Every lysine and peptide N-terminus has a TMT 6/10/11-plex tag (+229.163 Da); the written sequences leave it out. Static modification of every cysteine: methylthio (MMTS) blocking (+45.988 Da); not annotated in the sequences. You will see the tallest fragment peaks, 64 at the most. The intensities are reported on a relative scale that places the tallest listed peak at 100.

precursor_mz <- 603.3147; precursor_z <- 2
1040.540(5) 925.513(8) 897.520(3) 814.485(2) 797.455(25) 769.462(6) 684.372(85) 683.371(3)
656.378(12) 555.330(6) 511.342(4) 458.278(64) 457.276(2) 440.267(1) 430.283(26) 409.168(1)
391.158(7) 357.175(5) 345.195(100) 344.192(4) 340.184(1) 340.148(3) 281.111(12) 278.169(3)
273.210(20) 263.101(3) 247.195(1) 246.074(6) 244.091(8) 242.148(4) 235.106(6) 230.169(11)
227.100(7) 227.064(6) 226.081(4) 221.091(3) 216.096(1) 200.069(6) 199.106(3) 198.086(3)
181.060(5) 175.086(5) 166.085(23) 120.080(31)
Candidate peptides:
* DIPELQDF (firm, 99%)
PTMs: only the fixed ones; Formula: C52[13C]4H85N10[15N]O18; Calculated mass: 1204.6179 Da; Precursor error: -2.5 ppm; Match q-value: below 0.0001; Neutral mass: 1204.615 Da; Stretches of unproven order: none
Identified fragments: 120.080 imm F | 166.085 y1 | 199.106 internal-PE-28 | 216.096 internal-QD-28 | 227.100 internal-PE | 230.169 whole tag | 242.148 internal-LQ | 244.091 internal-QD | 263.101 y2-18 | 281.111 y2 | 340.184 internal-IPE | 345.195 b1 | 357.175 internal-LQD | 391.158 y3-18 | 409.168 y3 | 430.283 a2 | 440.267 b2-18 | 458.278 b2 | 555.330 b3 | 656.378 a4 | 684.372 b4 | 769.462 a5 | 797.455 b5 | 897.520 a6 | 925.513 b6 | 1040.540 b7

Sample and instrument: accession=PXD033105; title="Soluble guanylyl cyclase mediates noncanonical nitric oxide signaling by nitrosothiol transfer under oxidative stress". The study covers Mus musculus and Rattus norvegicus. Digestion enzyme: trypsin. The instrument in this experiment was Q Exactive HF.